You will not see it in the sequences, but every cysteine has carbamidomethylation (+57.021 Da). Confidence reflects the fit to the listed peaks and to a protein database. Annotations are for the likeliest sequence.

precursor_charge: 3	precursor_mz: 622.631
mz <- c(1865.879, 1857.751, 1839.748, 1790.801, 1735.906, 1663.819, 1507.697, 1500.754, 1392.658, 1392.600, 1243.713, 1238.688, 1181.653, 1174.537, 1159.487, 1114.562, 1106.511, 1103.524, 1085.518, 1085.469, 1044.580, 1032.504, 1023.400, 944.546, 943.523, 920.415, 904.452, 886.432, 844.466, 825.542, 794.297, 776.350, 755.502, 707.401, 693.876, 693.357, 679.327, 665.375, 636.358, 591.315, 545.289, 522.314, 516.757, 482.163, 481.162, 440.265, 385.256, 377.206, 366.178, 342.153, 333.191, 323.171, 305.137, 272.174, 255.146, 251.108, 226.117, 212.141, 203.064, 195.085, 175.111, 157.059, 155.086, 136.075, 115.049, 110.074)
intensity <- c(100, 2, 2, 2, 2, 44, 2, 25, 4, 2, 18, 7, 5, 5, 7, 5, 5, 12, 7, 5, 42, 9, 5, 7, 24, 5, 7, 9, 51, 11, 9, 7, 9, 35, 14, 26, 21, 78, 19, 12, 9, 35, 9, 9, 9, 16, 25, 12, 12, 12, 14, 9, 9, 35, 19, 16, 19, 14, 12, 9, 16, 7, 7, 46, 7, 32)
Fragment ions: Imm-H 110.074; Imm-Y 136.075; b2 203.064; y2-17 255.146; y2 272.174; y3 385.256; b4 481.162; y4 522.314; y10^2 591.315; y5 636.358; y12^2 693.357; y6 707.401; y7 844.466; y8 943.523; y9 1044.580; b10 1159.487; y10 1181.653; y13 1500.754; y14 1663.819; p 1865.879
Shortlist:
- SDYDFGHTVHANHLPR - fairly confident
Elemental formula: C82H116N26O25
Monoisotopic mass: 1864.8605 Da
Matched intensity: 56%
Bond coverage: 12 of 15
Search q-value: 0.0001
Residues whose order the peaks leave open: S1-D2, F5-G6, P15-R16

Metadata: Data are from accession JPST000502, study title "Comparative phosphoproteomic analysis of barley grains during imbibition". The sample: organism: Hordeum vulgare; strain: Golden Promise; material: embryo; extract: phosphopeptide enrichment (HAMMOC, titania). Enzymatic digestion was performed using trypsin. Note that the instrument was TripleTOF 5600.